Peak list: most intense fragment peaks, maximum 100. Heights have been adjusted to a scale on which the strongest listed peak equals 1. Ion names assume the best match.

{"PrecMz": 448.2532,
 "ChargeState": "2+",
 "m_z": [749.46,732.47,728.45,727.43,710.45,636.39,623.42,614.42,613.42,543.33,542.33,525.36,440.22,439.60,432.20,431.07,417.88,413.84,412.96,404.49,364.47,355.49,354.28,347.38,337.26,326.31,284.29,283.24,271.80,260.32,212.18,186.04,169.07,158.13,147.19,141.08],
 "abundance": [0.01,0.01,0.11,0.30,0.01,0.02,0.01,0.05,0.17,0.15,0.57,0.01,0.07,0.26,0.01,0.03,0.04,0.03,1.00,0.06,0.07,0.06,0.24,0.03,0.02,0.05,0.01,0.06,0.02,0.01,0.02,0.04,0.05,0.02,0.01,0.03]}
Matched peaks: 147.19 y1 +K; 542.33 y5; 613.42 y6 +A; 727.43 y7 +N; 364.47 y7^2; 412.96 y8^2 +P; 169.07 b2 +AP; 283.24 b3 +N; 354.28 b4 +A; 636.39 b7 +PAN; 749.46 b8 +L; 141.08 a2; 326.31 a4; 439.60 prec-H2O^2; 543.33 y5 isotope; 614.42 y6 isotope; 728.45 y7 isotope
Call: APNAPANLK
Confidence: 99%
Share of listed intensity explained: 86%
Backbone bonds with an ion: 6 of 8
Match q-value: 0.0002

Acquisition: Organisms in this study: Bathymodiolus thermophilus and Bathymodiolus azoricus. Sample details: material: gill tissue. Proteins were proteolysed with trypsin. Fragment m/z values are accurate only to about 0.5.